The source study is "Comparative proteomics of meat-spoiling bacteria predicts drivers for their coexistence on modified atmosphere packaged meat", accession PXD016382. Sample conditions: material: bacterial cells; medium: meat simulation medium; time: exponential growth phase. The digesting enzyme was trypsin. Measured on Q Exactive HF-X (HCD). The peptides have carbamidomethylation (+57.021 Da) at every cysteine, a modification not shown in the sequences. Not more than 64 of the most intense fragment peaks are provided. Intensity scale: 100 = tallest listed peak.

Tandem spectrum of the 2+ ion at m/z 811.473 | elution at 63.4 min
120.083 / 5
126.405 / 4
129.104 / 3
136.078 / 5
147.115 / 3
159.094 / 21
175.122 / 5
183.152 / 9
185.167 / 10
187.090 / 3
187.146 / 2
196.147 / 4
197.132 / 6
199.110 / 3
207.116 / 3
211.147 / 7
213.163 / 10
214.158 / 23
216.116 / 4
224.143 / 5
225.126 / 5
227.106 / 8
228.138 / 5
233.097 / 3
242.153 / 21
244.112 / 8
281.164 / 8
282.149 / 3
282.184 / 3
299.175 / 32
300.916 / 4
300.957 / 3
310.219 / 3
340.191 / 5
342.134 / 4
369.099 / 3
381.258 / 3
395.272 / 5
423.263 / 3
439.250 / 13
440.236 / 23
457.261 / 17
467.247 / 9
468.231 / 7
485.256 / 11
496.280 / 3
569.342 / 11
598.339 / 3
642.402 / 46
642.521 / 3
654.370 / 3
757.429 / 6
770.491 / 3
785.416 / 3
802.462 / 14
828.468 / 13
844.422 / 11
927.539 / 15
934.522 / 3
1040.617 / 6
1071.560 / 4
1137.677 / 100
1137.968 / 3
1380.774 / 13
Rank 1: QIGWPIVADPLSGLR
ID confidence: highly likely
Monoisotopic mass: 1620.8988 Da; Protein's organism: Carnobacterium maltaromaticum; Observed mass: 1620.931 Da; Residues whose order the peaks leave open: Q1-I2, P10-L14
Explained peaks:
* 175.12 = y1
* 642.40 = y6
* 757.43 = y7
* 828.47 = y8
* 927.54 = y9
* 1040.62 = y10
* 1137.68 = y11
* 569.34 = y11^2
* 1380.77 = y13
* 242.15 = b2
* 299.18 = b3
* 485.26 = b4
* 224.14 = b2-H2O
* 225.13 = b2-NH3
* 281.16 = b3-H2O
* 282.15 = b3-NH3
* 467.25 = b4-H2O
* 468.23 = b4-NH3
* 214.16 = a2
* 457.26 = a4
* 802.46 = parent-H2O^2
* 183.15 = int. PI-CO
* 185.17 = int. IV-CO
* 211.15 = int. PI
* 213.16 = int. IV
* 216.12 = int. GW-CO
* 244.11 = int. GW
* 310.22 = int. PIV
* 496.28 = int. PIVAD
* 159.09 = W immonium